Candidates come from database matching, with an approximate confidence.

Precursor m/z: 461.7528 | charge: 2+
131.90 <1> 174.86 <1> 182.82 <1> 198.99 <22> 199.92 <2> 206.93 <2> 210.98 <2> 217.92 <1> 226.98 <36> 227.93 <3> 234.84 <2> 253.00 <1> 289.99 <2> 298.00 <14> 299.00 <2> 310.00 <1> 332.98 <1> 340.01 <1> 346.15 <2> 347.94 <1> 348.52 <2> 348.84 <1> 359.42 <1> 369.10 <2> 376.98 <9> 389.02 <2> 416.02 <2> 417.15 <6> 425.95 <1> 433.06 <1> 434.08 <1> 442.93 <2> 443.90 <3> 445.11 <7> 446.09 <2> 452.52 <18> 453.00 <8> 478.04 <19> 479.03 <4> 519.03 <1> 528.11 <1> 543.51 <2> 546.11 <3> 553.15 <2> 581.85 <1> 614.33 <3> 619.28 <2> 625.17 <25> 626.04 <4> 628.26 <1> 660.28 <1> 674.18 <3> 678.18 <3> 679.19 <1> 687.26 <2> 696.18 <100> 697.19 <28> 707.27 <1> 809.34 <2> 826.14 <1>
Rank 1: LLAFTSDR, 99%
PTMs: none
Formula: C41H67N11O13
Share of listed intensity explained: 80%
Backbone bonds with an ion: 5 of 7
Residues the ladder does not order: S6-R8
What each peak is: y_3+ 376.98; y_4+ 478.04; y_5+ 625.17; y_6+ 696.18; y_7+ 809.34; b_2+ 226.98; b_3+ 298.00; b_4+ 445.11; b_5+ 546.11; y_6-H2O+ 678.18; a_2+ 198.99; a_4+ 417.15; precursor-H2O++ 452.52; b_4+ isotope 446.09; y_4+ isotope 479.03; y_5+ isotope 626.04; y_6-H2O+ isotope 679.19; y_6+ isotope 697.19

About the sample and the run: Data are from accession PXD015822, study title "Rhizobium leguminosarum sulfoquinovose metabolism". Derived from Rhizobium cf. leguminosarum. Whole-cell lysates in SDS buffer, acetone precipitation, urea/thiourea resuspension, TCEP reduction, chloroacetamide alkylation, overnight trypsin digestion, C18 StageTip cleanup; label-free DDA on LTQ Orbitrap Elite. Recorded for this sample: material: whole cell lysate; treatment: sulfoquinovose. Proteins were cut into peptides with trypsin. Fragmentation by CID; spectra measured on LTQ Orbitrap Elite. Fragment masses are of low resolution, good to about 0.5 m/z.